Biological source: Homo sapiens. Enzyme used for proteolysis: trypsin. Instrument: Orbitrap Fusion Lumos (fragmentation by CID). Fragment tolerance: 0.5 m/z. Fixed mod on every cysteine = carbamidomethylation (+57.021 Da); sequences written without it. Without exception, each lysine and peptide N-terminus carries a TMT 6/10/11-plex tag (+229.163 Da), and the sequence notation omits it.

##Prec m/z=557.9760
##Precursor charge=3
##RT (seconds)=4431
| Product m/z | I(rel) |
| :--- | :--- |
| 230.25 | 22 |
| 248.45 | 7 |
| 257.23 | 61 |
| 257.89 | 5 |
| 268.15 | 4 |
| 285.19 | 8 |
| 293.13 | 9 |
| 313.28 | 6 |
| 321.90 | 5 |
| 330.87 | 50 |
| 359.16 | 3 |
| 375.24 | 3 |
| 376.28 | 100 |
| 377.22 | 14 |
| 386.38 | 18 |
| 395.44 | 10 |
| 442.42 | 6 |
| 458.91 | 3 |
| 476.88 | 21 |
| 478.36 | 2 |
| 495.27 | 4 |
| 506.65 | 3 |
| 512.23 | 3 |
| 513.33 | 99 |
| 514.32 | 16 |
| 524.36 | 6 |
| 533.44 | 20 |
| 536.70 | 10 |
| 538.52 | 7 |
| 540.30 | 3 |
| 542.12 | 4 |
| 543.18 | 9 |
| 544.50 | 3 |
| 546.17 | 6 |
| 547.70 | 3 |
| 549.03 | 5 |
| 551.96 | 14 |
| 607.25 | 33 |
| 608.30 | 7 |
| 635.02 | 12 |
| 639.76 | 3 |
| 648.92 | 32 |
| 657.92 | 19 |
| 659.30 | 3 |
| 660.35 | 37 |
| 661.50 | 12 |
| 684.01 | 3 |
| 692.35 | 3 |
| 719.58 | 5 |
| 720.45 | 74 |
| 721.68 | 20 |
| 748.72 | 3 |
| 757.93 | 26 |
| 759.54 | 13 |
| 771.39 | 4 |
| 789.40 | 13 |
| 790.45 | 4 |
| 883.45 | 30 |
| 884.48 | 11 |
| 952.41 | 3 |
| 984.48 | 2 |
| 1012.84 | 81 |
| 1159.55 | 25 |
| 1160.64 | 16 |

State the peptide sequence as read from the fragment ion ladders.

Taking the precursor at m/z 557.9760 with its charge of 3+, we get a neutral mass of 1670.906 Da.

With water plus a proton (19.018) as the starting point, the y ladder from the C-terminus reads:
y1 376.28: +357.26 = K(+229.16)
y2 513.33: +137.05 = H
y3 660.35: +147.02 = F
y4 789.40: +129.05 = E
y5 952.41: +163.01 = Y
Remainder from the last y ion to MH+: 719.50 = a gap that this step does not resolve

Starting from a proton (1.007), the b series reads from the N-terminus:
b2 478.36: +477.35 = a gap, perhaps F + T, or M(+15.99) + T, after taking off the terminal +229.16
b3 607.25: +128.89 = E
b4 720.45: +113.20 = L/I
b5 883.45: +163.00 = Y
b7 1159.55: +276.10 = a gap, perhaps E + F, or E + M(+15.99), or L/I + Y
Step from the last b ion to MH+ less water: 494.35 = a gap, perhaps H + K(+229.16)

So far the sequence reads [gap 477.35]ELYEFHK, with masses in place of the unread parts. L is written for L/I.

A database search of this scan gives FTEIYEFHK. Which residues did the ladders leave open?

477.35: (+229.16)-FT, 477.279 by calculation
Calculated mass 1670.907 Da; observed 1670.906 Da.

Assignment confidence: almost certain
Ions assigned:
y1	376.28
y2	513.33
y2²⁺	257.23
y3	660.35
y3²⁺	330.87
y4	789.40
y4²⁺	395.44
y5	952.41
y5²⁺	476.88
y6²⁺	533.44
b2	478.36
b3	607.25
b4	720.45
b5	883.45
b5²⁺	442.42
b6²⁺	506.65
b7	1159.55
y2-H2O	495.27
y4-H2O	771.39
y4-H2O²⁺	386.38
y6-H2O²⁺	524.36
parent-H2O³⁺	551.96
y2+i	514.32
b3+i	608.30
y3+i	661.50
y4+i	790.45
b5+i	884.48
b7+i	1160.64